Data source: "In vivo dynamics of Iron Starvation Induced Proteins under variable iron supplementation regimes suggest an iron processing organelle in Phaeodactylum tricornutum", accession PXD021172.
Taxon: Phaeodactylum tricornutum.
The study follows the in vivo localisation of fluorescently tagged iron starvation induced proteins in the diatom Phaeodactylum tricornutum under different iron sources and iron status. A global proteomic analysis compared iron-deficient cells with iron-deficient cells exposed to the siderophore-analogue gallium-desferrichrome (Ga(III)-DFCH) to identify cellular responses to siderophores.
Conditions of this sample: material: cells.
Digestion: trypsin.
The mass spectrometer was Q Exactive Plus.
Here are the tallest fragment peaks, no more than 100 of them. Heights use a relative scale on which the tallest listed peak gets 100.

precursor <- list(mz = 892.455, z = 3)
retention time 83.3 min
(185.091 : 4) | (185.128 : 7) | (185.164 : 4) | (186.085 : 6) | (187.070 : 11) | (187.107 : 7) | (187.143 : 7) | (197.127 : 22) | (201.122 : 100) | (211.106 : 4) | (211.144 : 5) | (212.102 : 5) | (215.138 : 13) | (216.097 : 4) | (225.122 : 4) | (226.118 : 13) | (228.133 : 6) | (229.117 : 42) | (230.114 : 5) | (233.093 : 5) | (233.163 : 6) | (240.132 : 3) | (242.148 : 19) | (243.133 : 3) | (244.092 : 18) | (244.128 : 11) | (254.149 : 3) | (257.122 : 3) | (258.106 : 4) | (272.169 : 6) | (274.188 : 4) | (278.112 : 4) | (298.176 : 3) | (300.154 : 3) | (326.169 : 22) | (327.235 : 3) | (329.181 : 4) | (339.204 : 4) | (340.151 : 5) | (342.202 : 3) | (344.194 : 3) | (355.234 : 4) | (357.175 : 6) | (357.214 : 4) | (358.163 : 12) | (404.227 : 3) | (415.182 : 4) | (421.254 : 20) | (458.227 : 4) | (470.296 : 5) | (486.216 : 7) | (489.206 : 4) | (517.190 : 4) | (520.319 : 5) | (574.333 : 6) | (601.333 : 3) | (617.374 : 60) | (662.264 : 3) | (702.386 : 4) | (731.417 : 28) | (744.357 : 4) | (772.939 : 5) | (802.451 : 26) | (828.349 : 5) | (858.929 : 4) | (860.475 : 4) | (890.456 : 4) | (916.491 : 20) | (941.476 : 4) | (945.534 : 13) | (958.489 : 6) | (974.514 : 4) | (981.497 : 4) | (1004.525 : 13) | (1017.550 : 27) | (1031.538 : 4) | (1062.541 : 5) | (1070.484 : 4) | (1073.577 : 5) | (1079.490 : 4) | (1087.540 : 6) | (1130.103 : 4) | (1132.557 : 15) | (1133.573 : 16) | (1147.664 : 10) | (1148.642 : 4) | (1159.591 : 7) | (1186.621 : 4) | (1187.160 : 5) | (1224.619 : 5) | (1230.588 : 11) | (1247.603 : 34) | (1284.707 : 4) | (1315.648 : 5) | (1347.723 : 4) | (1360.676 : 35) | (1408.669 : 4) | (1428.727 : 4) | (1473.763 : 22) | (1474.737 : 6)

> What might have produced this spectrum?
DLEGAQTMIDKIIDDTNANPVFVR
Assignment confidence: fairly high

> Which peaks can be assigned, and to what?
- 201.12: a2
- 617.37: y5
- 229.12: b2
- 1360.68: y12
- 1247.60: y11
- 731.42: y6
- 1017.55: y9
- 802.45: y7
- 197.13: int PV
- 1473.76: y13
- 916.49: y8
- 421.25: y3
- 1132.56: y10
- 215.14: int LE-CO
- 358.16: b3
- 187.07: int EG
- 244.13: int DK
- 1230.59: y11-NH3
- 486.22: b5
- 1159.59: y21²⁺
- 186.09: int NA
- 230.11: int QT
- 340.15: b3-H2O
- 520.32: y4
- 233.09: int TM
- 212.10: int NP
- 470.30: int IDKI
- 828.35: b8-H2O
- 1315.65: b12
- 1428.73: b13
- 225.12: int LE-H2O
- 274.19: y2
- 1031.54: y18²⁺
- 216.10: int TN
- 258.11: int EGA
- 357.21: int IDK
- 415.18: b4
- 211.11: b2-H2O
- 342.20: int IID
- 344.19: int PVF
- 404.23: y3-NH3
- 243.13: int LE
- 300.15: int LEG
- 257.12: int GAQ

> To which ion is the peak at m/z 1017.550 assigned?
The peak at m/z 1017.550 is y9: the last 9 residues (TNANPVFVR), charge 1+.

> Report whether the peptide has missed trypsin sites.
Missed cleavages: 1; C-terminal to K11.